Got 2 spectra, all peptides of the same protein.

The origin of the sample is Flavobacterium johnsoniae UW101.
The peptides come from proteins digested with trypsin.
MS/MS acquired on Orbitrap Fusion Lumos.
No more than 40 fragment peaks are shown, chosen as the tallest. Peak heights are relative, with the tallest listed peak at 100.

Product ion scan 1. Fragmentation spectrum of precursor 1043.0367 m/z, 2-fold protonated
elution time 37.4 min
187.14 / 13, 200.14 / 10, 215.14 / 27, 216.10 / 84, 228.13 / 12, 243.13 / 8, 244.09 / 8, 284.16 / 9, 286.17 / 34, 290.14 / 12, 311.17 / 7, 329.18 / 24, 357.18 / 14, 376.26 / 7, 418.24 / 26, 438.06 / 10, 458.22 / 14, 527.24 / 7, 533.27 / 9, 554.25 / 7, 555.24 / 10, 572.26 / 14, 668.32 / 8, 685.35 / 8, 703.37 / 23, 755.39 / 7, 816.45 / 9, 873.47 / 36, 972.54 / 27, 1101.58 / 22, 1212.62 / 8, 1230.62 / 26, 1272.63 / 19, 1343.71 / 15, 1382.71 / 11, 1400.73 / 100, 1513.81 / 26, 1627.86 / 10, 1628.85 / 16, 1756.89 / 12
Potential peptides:
  TNIENIGLEEVGIAVDRDK, 0.99
Fragment assignments: 200.14 NI-CO internal, 215.14 IE-CO internal, 216.10 b2, 228.13 NI internal, 243.13 IE internal, 244.09 EN internal, 311.17 b3-H2O, 329.18 b3, 357.18 NIE internal, 418.24 y3, 458.22 b4, 533.27 y4, 554.25 b5-H2O, 555.24 b5-NH3, 572.26 b5, 668.32 b6-NH3, 685.35 b6, 703.37 y6, 816.45 y7, 873.47 y8, 972.54 y9, 1101.58 y10, 1212.62 b11, 1230.62 y11, 1343.71 y12, 1382.71 b13, 1400.73 y13, 1513.81 y14, 1627.86 y15, 1756.89 y16

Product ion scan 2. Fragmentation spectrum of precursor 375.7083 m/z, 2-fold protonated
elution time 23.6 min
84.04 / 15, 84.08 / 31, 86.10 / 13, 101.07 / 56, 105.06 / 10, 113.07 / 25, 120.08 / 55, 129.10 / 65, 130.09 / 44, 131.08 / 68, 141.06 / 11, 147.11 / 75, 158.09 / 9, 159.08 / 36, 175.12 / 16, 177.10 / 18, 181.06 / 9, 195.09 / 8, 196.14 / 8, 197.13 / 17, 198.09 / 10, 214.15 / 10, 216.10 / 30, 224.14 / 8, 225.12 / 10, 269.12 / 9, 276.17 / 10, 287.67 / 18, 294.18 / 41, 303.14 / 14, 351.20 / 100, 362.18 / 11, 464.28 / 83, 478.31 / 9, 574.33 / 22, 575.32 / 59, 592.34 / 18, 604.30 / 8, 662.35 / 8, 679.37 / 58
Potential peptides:
  ASQLGFK, 0.99
Fragment assignments: 84.04 Imm-Q-NH3, 84.08 Imm-K-NH3, 86.10 Imm-L/I, 101.07 Imm-Q, 120.08 Imm-F, 129.10 y1-H2O, 130.09 y1-NH3, 131.08 a2, 141.06 b2-H2O, 147.11 y1, 159.08 b2, 198.09 SQ-H2O internal, 216.10 SQ internal, 269.12 b3-H2O, 276.17 y2-H2O, 294.18 y2, 351.20 y3, 464.28 y4, 575.32 y5-NH3, 592.34 y5, 604.30 b6, 662.35 y6-NH3, 679.37 y6

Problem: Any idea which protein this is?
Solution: Dihydrolipoyl dehydrogenase (Fjoh_4676, A5FAU2).

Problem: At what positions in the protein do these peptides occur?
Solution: ASQLGFK (21-27), TNIENIGLEEVGIAVDRDK (271-289).

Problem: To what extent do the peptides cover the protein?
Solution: 26/462 residues (6%).